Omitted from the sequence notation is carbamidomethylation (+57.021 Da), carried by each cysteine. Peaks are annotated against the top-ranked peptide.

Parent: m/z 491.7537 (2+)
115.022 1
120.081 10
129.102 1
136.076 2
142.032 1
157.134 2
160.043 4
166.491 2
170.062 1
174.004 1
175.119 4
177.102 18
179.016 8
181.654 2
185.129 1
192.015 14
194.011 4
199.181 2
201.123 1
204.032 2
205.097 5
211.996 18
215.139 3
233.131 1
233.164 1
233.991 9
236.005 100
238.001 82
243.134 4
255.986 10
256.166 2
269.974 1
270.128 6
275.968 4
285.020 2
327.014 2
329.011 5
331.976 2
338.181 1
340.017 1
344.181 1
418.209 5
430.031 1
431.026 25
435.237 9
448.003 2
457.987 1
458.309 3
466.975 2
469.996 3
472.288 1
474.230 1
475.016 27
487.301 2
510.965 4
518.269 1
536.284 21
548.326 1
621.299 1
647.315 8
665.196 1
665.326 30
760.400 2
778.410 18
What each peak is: 665.326 y5, 536.284 y4, 177.102 a2, 778.410 y6, 120.081 Imm-F, 435.237 y3, 647.315 y5-H2O, 205.097 b2, 418.209 y3-NH3, 175.119 y1, 136.076 Imm-Y, 760.400 y6-H2O, 338.181 y2, 344.181 int. IET, 518.269 y4-H2O
Shortlist:
  GFIETPYR | high
Modified residues: none; Chemical formula: C46H67N11O13; Precursor error: +0.9 ppm; Backbone bonds with an ion: 6 of 7; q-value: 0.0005; Protein match: DNA-directed RNA polymerase subunit beta (rpoB, P9WGY9); Position in protein: 510-517; Taxon: Mycobacterium tuberculosis; Measured neutral mass: 981.493 Da; Order not fixed by the main ion series: G1-F2

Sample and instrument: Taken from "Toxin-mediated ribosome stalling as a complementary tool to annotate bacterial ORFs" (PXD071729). This one is from Mycobacterium tuberculosis H37Rv. Protease: trypsin. Instrument for these spectra: Orbitrap Eclipse.